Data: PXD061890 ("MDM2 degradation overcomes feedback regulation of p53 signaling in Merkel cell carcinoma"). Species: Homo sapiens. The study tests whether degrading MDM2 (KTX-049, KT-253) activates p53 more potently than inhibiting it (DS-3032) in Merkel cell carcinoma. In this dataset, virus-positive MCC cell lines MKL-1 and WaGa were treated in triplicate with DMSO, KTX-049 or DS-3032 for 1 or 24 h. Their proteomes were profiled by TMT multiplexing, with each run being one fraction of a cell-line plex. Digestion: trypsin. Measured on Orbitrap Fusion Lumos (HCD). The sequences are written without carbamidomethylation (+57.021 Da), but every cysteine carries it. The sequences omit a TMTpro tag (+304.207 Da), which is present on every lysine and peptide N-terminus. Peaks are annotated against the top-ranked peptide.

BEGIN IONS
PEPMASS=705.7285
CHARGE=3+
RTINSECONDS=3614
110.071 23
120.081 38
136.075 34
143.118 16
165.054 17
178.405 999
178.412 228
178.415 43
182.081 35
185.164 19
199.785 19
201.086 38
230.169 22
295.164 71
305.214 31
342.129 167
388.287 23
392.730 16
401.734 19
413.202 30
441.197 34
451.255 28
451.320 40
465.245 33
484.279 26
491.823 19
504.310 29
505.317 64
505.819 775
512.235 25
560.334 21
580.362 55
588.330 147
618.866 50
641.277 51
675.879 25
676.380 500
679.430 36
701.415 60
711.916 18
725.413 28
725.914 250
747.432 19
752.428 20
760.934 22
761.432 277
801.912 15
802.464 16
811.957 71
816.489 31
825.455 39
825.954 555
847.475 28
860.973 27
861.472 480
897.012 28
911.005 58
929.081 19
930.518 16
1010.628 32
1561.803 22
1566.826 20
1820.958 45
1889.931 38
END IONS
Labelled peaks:
immonium Y	136.075
y1	182.081
int. AE	201.086
y2	295.164
tag ion	305.214
int. PED	342.129
int. PEDV	441.197
b1	465.245
b3++	505.819
int. PEDVA	512.235
b5++	618.866
int. PEDVAE	641.277
b6++	676.380
b7++	725.914
b8-H2O++	752.428
b8++	761.432
b9++	825.954
b10++	861.472
b11++	911.005
b3	1010.628
Possible peptides:
- CLKPEDVAEAVIY: 0.99
PTMs: only the fixed ones; Chemical formula: C83[13C]14H157N17[15N]4O28S; Precursor mass error: +2.7 ppm; Share of listed intensity explained: 58%; Bonds covered: 10 of 12; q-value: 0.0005; Protein's organism: Homo sapiens; Peptide ends: one end was not made by the enzyme